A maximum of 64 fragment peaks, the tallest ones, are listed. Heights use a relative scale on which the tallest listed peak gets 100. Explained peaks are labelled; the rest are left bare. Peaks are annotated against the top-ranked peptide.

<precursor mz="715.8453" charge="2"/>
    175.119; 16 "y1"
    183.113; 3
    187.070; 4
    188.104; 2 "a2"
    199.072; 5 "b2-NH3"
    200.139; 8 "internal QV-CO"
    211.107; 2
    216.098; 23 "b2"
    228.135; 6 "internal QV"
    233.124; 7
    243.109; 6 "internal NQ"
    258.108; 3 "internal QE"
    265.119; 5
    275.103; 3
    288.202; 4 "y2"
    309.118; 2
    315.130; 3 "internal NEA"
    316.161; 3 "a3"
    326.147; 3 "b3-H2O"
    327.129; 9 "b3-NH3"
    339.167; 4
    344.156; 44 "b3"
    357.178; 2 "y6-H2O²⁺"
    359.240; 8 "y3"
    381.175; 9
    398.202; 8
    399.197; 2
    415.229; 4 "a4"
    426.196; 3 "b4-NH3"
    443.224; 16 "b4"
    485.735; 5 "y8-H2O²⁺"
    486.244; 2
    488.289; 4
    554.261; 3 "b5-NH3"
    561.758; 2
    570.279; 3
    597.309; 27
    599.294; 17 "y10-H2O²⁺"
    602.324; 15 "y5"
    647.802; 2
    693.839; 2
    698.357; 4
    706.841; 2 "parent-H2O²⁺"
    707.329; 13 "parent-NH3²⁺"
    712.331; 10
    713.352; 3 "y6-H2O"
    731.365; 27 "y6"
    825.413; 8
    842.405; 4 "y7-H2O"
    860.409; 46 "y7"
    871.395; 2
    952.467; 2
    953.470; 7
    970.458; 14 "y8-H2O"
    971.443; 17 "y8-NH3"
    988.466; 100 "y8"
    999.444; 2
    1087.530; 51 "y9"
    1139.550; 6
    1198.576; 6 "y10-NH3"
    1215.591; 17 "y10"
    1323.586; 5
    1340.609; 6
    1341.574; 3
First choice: TNQVQEENEALR
Probability: 99%
Monoisotopic mass: 1429.6797 Da | Error: -2.6 ppm | Backbone bonds with an ion: 9 of 11 | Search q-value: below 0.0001 | Observed mass: 1429.676 Da | Residues whose order the peaks leave open: T1-N2, N8-E9

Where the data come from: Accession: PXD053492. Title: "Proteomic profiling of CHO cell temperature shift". The specimen is from Cricetulus griseus. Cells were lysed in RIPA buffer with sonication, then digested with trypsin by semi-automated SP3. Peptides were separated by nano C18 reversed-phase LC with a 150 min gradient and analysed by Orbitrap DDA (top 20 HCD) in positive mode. Conditions of this sample: strain: CHO-K1 (monoclonal antibody producing); material: cells; medium: SFM-II; treatment: temperature shift to 31 °C. The protease here was trypsin. MS/MS on Orbitrap Eclipse, fragmentation by HCD.